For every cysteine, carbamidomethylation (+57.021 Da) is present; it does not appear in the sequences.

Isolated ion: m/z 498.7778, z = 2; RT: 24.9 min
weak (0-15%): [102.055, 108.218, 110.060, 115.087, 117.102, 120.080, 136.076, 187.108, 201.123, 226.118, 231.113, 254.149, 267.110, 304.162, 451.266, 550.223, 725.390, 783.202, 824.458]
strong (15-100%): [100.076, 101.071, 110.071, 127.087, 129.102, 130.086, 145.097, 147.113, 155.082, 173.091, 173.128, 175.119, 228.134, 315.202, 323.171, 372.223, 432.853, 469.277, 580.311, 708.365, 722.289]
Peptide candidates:
1. ATVQQPGPAK (0.99)
Elemental formula: C43H73N13O14; Error: +1.1 ppm; From protein: Protein piccolo (Pclo, Q9QYX7); Residues: 279-288; Measured neutral mass: 995.541 Da; Order taken from the database: A1-T2, P8-A9
Peak identities: imm. Q (101.071) | y1-H2O (129.102) | y1-NH3 (130.086) | a2 (145.097) | y1 (147.113) | b2-H2O (155.082) | b2 (173.091) | y2-NH3 (201.123) | QP internal (226.118) | VQ internal (228.134) | b3-H2O (254.149) | y3 (315.202) | PGPA internal (323.171) | y4 (372.223) | y5 (469.277) | y6-NH3 (580.311) | y7-NH3 (708.365) | y7 (725.390) | y8 (824.458)

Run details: The specimen is from Mus musculus. Experimental condition: strain: C57BL/6J; material: hippocampus; time: 7 days after status epilepticus induction. Digestion of the proteins employed trypsin. Note that the instrument was Q Exactive.